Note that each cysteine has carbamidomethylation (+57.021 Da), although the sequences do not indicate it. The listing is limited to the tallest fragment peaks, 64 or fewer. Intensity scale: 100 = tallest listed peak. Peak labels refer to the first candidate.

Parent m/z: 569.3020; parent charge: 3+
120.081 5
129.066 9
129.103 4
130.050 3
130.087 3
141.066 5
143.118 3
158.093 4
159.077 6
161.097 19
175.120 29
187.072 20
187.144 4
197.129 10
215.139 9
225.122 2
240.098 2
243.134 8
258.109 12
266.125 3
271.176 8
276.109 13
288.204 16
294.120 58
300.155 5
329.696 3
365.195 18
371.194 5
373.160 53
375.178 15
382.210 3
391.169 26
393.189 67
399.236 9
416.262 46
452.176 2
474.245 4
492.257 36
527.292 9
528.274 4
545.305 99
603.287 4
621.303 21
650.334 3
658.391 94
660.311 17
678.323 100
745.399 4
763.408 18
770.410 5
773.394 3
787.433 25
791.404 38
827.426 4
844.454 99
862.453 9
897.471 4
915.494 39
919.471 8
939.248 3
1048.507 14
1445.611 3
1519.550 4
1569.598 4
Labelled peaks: 175.120 y1, 288.204 y2, 416.262 y3, 545.305 y4, 658.391 y5, 329.696 y5++, 787.433 y6, 844.454 y7, 915.494 y8, 294.120 b3, 393.189 b4, 492.257 b5, 621.303 b6, 678.323 b7, 791.404 b8, 862.453 b9, 919.471 b10, 1048.507 b11, 158.093 y1-NH3, 271.176 y2-NH3, 399.236 y3-NH3, 527.292 y4-H2O, 528.274 y4-NH3, 770.410 y6-NH3, 827.426 y7-NH3, 276.109 b3-H2O, 375.178 b4-H2O, 474.245 b5-H2O, 603.287 b6-H2O, 660.311 b7-H2O, 773.394 b8-H2O, 129.066 a2, 266.125 a3, 365.195 a4, 650.334 a7, 763.408 a8, 159.077 internal-EG-CO, 187.072 internal-EG, 215.139 internal-EL-CO, 225.122 internal-EL-H2O, 240.098 internal-EQ-H2O, 243.134 internal-EL, 258.109 internal-EQ, 300.155 internal-EGL, 371.194 internal-LEQ
Best hit: [+42.0106]-GGHVVEGLAGELEQLR
Match confidence: 0.99
Modified residues: acetylation on the N-terminus | Calculated monoisotopic mass: 1704.8795 Da | Precursor mass error: +2.7 ppm | Intensity explained: 86% | Backbone bonds with an ion: 13 of 15 | Measured neutral mass: 1704.884 Da | Stretches of unproven order: G1-H3

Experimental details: The biological source of the sample is Homo sapiens. TAP elution with HCl, SDS-PAGE, 4 gel slices per lane, in-gel trypsin digestion, StageTip desalting, Dionex nanoUPLC C18 coupled to Q Exactive, data-dependent HCD acquisition. Instrument used: Q Exactive.